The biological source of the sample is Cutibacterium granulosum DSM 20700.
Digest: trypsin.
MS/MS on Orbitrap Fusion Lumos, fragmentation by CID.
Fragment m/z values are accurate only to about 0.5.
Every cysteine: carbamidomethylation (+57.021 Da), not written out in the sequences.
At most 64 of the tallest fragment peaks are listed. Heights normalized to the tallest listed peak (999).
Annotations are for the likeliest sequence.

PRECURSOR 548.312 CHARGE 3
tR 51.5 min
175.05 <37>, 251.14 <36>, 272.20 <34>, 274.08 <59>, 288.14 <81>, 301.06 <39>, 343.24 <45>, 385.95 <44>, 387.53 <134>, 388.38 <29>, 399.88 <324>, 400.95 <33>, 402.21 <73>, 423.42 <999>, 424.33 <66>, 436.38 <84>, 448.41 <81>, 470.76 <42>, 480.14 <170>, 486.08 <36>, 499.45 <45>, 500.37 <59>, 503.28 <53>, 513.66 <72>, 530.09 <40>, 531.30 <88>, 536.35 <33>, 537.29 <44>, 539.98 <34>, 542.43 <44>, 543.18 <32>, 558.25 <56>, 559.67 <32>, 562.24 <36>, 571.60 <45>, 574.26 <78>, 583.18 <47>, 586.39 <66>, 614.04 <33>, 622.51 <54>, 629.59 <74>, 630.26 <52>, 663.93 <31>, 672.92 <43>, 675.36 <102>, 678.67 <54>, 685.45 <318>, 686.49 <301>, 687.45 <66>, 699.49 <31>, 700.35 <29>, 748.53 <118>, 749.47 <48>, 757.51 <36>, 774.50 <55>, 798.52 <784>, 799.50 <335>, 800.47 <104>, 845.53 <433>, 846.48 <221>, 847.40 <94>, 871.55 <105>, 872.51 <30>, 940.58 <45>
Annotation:
| m/z | ion |
|---|---|
| 288.14 | y(2) +IR |
| 748.53 | y(6) |
| 845.53 | y(7) +P |
| 423.42 | y(7)^2+ |
| 480.14 | y(8)^2+ +I |
| 586.39 | b(6) |
| 685.45 | b(7) +V |
| 343.24 | b(7)^2+ |
| 798.52 | b(8) +I |
| 399.88 | b(8)^2+ |
| 448.41 | b(9)^2+ +P |
| 749.47 | y(6) isotope |
| 799.50 | b(8) isotope |
| 846.48 | y(7) isotope |
Best candidate: SKAEAVVIPPFTDIR
Certainty: almost certain, 99%
Elemental formula: C75H123N19O22 | Share of listed intensity explained: 58% | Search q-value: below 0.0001 | Protein match: Triosephosphate isomerase (tpiA, U1GGV1) | Taxon: Cutibacterium granulosum | Measured neutral mass: 1641.914 Da | Residues whose order the peaks leave open: S1-V6, P10-D13, I14-R15